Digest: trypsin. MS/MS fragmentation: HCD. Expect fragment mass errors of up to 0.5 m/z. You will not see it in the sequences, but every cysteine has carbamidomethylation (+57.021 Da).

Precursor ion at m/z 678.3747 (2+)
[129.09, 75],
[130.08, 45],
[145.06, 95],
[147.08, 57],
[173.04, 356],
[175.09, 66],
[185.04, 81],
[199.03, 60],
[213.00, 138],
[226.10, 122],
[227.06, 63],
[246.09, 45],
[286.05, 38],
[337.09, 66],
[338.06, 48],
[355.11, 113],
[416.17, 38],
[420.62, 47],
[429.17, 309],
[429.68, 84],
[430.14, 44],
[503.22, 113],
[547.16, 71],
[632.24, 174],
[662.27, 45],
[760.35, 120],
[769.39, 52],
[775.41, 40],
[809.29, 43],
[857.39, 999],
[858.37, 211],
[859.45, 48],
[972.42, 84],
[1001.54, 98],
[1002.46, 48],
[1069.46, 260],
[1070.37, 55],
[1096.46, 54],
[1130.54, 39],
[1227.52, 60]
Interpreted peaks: 129.09 -> y1-H2O, 147.08 -> y1, 226.10 -> b2, 337.09 -> b3-H2O, 355.11 -> b3, 416.17 -> y4-H2O, 547.16 -> y5, 662.27 -> y6, 775.41 -> y7, 809.29 -> b7, 1001.54 -> y9, 1002.46 -> y9 M+1, 1096.46 -> b10, 1130.54 -> y10, 1227.52 -> y11
Top hit: KPEPELDLSSIK 99%
Elemental formula: C60H102N14O21
Theoretical neutral mass: 1354.7344 Da
Intensity explained: 21%
Backbone bonds with an ion: 8 of 11
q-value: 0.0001
Observed mass: 1354.735 Da
Residues whose order the peaks leave open: P4-E5, L8-S10